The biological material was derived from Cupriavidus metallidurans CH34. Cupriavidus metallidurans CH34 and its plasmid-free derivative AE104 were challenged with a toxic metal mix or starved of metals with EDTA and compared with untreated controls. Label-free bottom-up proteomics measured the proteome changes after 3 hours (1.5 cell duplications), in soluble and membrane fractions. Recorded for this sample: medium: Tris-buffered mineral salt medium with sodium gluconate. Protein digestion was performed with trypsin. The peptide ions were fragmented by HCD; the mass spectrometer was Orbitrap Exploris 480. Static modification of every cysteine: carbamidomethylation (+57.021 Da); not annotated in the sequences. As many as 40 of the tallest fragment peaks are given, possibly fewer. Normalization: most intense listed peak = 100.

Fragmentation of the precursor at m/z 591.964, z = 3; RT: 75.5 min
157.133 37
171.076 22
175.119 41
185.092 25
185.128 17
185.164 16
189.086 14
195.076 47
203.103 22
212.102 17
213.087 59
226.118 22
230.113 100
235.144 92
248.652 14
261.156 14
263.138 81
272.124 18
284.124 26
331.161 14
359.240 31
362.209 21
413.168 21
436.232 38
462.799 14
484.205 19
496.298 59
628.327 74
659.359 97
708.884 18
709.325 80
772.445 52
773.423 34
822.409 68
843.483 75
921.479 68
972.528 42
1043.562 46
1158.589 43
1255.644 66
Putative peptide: TQTSTPDAEALYHALR
Confidence: 99%
Alternative assignments: nothing close
Modified residues: none
Bond coverage: 12 of 15
Protein's organism: Cupriavidus metallidurans
Residues the ladder does not order: T1-Q2, S4-T5, A14-L15
What each peak is:
- 157.133: AL-CO internal
- 171.076: TS-H2O internal
- 175.119: y1
- 185.128: AL internal
- 189.086: TS internal
- 212.102: b2-H2O
- 213.087: b2-NH3
- 230.113: b2
- 248.652: y4++
- 272.124: AEA internal
- 284.124: PDA internal
- 331.161: b3
- 359.240: y3
- 413.168: PDAE internal
- 484.205: PDAEA internal
- 496.298: y4
- 628.327: y11++
- 659.359: y5
- 772.445: y6
- 843.483: y7
- 972.528: y8
- 1043.562: y9
- 1158.589: y10
- 1255.644: y11
Likely interfering peptide: YVVLGTDGFGR (2+, m/z 592.31): b2 263.138, b3 362.209, y4 436.232, y7 709.325, y8 822.409, y9 921.479